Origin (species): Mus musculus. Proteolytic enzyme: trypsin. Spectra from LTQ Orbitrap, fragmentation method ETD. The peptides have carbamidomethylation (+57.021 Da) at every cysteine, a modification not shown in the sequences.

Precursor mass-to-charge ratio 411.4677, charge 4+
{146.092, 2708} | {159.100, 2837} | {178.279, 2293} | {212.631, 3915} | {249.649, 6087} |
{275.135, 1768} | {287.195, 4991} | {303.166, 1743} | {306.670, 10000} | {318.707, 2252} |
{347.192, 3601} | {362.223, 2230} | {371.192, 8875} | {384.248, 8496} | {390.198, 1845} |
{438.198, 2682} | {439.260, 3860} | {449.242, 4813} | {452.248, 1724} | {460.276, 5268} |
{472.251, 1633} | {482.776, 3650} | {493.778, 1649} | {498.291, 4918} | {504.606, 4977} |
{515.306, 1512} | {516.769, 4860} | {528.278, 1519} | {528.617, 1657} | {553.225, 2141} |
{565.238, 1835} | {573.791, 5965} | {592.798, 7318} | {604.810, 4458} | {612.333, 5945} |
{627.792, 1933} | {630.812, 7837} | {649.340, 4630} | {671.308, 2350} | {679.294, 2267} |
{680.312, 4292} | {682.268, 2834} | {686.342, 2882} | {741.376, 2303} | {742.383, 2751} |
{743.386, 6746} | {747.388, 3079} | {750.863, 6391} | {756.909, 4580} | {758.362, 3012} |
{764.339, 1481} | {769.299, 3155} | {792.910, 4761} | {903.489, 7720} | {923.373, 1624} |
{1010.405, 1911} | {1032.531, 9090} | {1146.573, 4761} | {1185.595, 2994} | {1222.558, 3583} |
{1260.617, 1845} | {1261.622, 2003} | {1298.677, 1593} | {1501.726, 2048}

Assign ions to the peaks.
- z1, 159.100
- z3, 384.248
- z4, 498.291
- z4^2, 249.649
- z5, 612.333
- z5^2, 306.670
- z6, 741.376
- z6^2, 371.192
- z7^2, 449.242
- z9^2, 528.278
- z10^2, 592.798
- z11^2, 649.340
- z13^3, 504.606
- c3, 347.192
- c4, 460.276
- c7, 747.388
- c8, 903.489
- c8^2, 452.248
- c9, 1032.531
- c9^2, 516.769
- c10, 1146.573
- c10^2, 573.791
- c11, 1260.617
- c11^2, 630.812
- c13^2, 743.386
- z6+1, 742.383
- z10+1, 1185.595
- z11+1, 1298.677
- c11 M+1, 1261.622

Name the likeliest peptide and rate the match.
DITLEASRENNKPR
Confidence: 99%
Alternative assignments: -

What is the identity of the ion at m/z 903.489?
Peak at m/z 903.489, assigned c8: the first 8 residues (DITLEASR), charge 1+.